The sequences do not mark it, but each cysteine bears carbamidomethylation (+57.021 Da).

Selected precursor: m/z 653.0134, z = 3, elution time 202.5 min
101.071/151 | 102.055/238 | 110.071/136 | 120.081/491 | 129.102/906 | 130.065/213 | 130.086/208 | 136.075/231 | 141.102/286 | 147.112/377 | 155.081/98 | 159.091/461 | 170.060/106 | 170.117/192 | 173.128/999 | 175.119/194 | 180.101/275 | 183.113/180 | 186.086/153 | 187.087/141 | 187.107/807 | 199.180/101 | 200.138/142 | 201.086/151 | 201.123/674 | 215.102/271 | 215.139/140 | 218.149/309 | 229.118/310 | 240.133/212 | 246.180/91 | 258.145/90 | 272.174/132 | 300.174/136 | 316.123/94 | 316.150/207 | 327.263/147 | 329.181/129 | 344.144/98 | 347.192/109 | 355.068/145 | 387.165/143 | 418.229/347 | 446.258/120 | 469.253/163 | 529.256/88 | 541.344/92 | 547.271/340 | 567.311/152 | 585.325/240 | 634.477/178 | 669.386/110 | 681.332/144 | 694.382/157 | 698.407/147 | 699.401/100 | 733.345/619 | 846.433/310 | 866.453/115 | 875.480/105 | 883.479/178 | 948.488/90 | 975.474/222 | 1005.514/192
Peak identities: 101.071: imm(Q); 102.055: imm(E); 129.102: y1-18; 130.086: y1-17; 147.112: y1; 159.091: imm(W); 186.086: internal GQ; 187.107: a2; 200.138: y2-18; 201.086: internal EA; 201.123: y2-17; 215.102: b2; 218.149: y2; 229.118: internal VE; 240.133: internal EK-18; 258.145: internal EK; 316.150: a3; 329.181: y3-18; 344.144: b3; 347.192: y3; 387.165: internal WEA; 418.229: y4; 529.256: y5-18; 547.271: y5; 567.311: b5-18; 585.325: b5; 698.407: b6; 733.345: y6; 846.433: y7; 866.453: b8-17; 883.479: b8; 975.474: y8
Top hit: DVEKLIGQVEIWEAEAK
Match probability: 0.99
Could also be: none
Mods: none
Theoretical neutral mass: 1956.0204 Da
Precursor mass error: -1.0 ppm
Protein match: Nesprin-2 (SYNE2, Q8WXH0)
Protein positions: 738-754
Taxon: Homo sapiens
Precursor neutral mass: 1956.018 Da
Residues whose order the peaks leave open: D1-V2, K4-L5, G7-Q8

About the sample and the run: The specimen is from Homo sapiens. The sample: material: peripheral blood mononuclear cells; treatment: untreated control; extract: nuclear proteins; method: Q Exactive LC-MS/MS. The peptides result from digestion with trypsin. Fragmentation was carried out by HCD.